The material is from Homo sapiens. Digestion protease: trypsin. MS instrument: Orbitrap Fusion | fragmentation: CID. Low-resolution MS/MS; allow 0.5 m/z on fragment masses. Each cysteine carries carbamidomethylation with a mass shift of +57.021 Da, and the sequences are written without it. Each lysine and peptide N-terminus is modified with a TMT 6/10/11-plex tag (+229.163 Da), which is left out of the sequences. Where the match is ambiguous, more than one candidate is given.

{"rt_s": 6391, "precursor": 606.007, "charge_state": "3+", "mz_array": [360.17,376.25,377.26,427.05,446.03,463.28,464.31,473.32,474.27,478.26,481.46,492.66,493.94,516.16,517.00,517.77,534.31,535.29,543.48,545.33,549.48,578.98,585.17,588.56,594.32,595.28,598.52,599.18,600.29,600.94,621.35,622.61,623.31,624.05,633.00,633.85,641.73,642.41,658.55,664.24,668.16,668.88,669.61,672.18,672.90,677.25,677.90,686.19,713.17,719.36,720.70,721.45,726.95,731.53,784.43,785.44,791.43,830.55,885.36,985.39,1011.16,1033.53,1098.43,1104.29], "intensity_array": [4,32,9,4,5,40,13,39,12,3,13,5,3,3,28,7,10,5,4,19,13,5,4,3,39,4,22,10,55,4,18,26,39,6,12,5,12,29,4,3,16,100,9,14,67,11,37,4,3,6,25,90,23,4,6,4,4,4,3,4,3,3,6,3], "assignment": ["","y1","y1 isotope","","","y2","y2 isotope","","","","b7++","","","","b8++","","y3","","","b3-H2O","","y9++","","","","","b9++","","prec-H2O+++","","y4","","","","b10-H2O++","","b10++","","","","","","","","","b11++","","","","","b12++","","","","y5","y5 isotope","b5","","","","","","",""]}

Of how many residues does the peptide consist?
Residues: 13.

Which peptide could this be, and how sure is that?
VAYPMVAAYSASK, 0.99

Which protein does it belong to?
11-beta-hydroxysteroid dehydrogenase 1 (HSD11B1, P28845), residues 175 to 187.

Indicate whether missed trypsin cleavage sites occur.
It has none.

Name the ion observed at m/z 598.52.
m/z 598.52 represents b9++, namely the first 9 residues (VAYPMVAAY), charge 2+.